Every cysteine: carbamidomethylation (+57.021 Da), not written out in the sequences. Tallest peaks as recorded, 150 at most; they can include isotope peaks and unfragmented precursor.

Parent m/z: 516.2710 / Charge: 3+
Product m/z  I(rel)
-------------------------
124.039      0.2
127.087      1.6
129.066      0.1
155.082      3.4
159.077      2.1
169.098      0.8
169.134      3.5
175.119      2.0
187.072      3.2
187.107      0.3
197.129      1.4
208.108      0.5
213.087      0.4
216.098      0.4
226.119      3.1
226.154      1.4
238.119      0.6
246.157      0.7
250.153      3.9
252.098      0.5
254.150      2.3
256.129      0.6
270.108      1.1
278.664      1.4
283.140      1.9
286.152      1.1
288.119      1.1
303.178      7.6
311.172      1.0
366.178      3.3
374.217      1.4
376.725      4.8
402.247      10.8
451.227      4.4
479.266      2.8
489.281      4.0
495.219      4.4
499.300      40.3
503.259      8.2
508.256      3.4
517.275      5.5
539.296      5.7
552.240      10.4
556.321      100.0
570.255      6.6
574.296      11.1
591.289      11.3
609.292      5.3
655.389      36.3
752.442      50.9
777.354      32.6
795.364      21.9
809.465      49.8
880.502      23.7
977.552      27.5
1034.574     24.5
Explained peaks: y1 +R at 175.119; y2 +A at 246.157; y3 +G at 303.178; y4 +V at 402.247; y5 +P at 499.300; y5(2+) at 250.153; y6 +G at 556.321; y6(2+) at 278.664; y7 +V at 655.389; y8 +P at 752.442; y8(2+) at 376.725; y9 +G at 809.465; y10 +A at 880.502; y11 +P at 977.552; y11(2+) at 489.281; y12 +G at 1034.574; b2 +GE at 187.072; b3 +T at 288.119; b7 at 570.255; b10 +PAG at 795.364; y3-NH3 at 286.152; y6-NH3 at 539.296; b3-H2O at 270.108; b6-H2O at 495.219; b7-H2O at 552.240; b10-H2O at 777.354; a2 at 159.077; GP-CO internal at 127.087; AG internal at 129.066; GP internal at 155.082; PA internal at 169.098; PV-CO internal at 169.134; PV internal at 197.129; GPA internal at 226.119; TGP-H2O internal at 238.119; GPV internal at 254.150; TGP internal at 256.129; GPAG internal at 283.140; GPVG internal at 311.172
Shortlist:
1. GETGPAGPAGPVGPVGAR (confident, 99%)
PTMs: none
Calculated mass: 1545.7900 Da
Mass error: +0.8 ppm
Cleavages seen: 14 of 17
Protein match: Collagen alpha-1(I) chain (COL1A1, P02452)
Position in protein: 1067-1084
Organism: Homo sapiens

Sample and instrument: Source species: Homo sapiens. Decellularized tissue sections; ECM enriched, solubilized in 8 M urea, reduced, alkylated, Lys-C and trypsin digested; label-free nanoUPLC-MS/MS (Orbitrap), Mascot search. Recorded for this sample: clinical group: ovarian cancer metastasis; extract: ECM enrichment, urea solubilization, trypsin digest. The proteins were cleaved with trypsin. The mass spectrometer used for acquisition was Q Exactive.